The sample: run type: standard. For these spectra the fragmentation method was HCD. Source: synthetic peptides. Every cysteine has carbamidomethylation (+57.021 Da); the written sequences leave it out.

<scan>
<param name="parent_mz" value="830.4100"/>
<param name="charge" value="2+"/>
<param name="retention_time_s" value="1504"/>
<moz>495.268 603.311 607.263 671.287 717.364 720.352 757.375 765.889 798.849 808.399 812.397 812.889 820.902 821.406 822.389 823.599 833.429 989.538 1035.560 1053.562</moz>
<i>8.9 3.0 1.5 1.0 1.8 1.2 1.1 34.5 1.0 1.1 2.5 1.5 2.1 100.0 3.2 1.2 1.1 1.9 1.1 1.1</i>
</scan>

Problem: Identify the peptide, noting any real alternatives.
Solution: EPVETDRIISQCGR
Reliability: 0.99
Not ruled out: none close

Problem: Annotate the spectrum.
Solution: [(495.268, "y8++"), (603.311, "y10++"), (607.263, "y5"), (671.287, "b6"), (717.364, "y12++"), (720.352, "y6"), (757.375, "y13-NH3++"), (765.889, "y13++"), (821.406, "precursor-H2O++"), (833.429, "y7"), (989.538, "y8"), (1035.560, "b9-H2O"), (1053.562, "b9")]

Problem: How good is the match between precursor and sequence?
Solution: m/z calculated: 830.4096. Resulting error: +0.5 ppm.